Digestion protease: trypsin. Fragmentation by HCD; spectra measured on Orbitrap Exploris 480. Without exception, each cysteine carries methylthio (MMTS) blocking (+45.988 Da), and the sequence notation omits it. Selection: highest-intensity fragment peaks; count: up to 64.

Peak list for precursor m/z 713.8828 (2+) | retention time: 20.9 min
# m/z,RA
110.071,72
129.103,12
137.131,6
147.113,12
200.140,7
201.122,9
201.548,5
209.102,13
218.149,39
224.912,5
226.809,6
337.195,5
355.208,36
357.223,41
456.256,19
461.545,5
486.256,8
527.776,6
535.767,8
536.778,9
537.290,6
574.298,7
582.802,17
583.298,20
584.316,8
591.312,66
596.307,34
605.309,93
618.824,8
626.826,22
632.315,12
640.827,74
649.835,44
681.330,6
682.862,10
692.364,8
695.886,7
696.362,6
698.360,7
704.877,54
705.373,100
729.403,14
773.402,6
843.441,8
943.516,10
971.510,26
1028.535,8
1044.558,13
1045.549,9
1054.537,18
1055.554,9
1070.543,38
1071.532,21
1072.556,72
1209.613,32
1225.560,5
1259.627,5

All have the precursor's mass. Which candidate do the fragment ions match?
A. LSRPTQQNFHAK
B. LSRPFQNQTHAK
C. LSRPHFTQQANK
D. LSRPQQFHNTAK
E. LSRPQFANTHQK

Candidate B: LSRPFQNQTHAK. In terms of matched b and y ions, the counts are 12 for A, 19 for B, 6 for C, 9 for D and 8 for E.

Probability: 0.99
Identified fragments:
- 110.07: immonium H
- 129.10: y1-H2O+
- 147.11: y1+
- 200.14: y2-H2O+
- 201.12: b2+
- 209.10: int(HA)
- 218.15: y2+
- 337.20: y3-H2O+
- 355.21: y3+
- 357.22: b3+
- 456.26: y4+
- 486.26: b8++
- 527.78: b9-H2O++
- 535.77: y9++
- 536.78: b9++
- 584.32: y5+
- 596.31: b10-H2O++
- 605.31: b10++
- 632.32: b11-NH3++
- 640.83: b11++
- 681.33: y6-NH3+
- 698.36: y6+
- 704.88: precursor-H2O++
- 705.37: precursor-NH3++
- 729.40: b6+
- 843.44: b7+
- 971.51: b8+
- 1044.56: a9+
- 1054.54: b9-H2O+
- 1070.54: y9+
- 1072.56: b9+
- 1209.61: b10+